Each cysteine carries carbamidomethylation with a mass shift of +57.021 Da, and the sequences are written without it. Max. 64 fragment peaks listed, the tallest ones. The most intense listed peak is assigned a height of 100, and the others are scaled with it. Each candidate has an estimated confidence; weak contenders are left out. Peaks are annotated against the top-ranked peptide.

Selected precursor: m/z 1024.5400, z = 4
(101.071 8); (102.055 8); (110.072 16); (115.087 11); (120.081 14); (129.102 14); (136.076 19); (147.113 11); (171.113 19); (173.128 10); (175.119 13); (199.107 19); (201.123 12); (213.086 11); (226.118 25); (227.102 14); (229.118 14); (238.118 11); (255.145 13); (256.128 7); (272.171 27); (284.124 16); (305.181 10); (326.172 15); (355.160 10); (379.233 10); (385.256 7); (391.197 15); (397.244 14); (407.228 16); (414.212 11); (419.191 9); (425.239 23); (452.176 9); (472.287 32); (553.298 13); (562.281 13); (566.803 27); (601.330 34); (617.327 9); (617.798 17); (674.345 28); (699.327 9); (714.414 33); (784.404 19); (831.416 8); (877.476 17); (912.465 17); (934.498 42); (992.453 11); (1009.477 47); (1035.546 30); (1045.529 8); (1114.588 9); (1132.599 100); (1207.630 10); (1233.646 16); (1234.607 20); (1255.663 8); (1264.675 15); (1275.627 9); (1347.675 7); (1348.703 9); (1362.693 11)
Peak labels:
imm Q	101.071
imm E	102.055
imm Y	136.076
int. GL	171.113
int. TV-28	173.128
y1	175.119
int. TP	199.107
int. TV	201.123
int. PQ	226.118
int. LD	229.118
int. PTG-18	238.118
y2-17	255.145
int. PTG	256.128
y2	272.171
y3	385.256
int. QER	414.212
int. PTGY	419.191
y4	472.287
y10^2	566.803
y5	601.330
y11^2	617.327
y6	714.414
y7	877.476
y8	934.498
y9	1035.546
y10-18	1114.588
y10	1132.599
y11	1233.646
y23-18^2	1255.663
y23^2	1264.675
y12	1362.693
Best hit: [+42.0106]-QLTVQMMQNPQILAALQERLDGLVETPTGYIESLPR [90%]
PTMs: acetylation on the N-terminus; Elemental formula: C179H296N48O57S2; Share of listed intensity explained: 56%; Cleavages seen: 13 of 35; Source protein: Nucleosome assembly protein 1-like 1 (NAP1L1, P55209); Organism: Homo sapiens; Observed mass: 4094.131 Da

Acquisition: The origin of the sample is Homo sapiens. The proteins underwent trypsin digestion. Peptides were fragmented with HCD.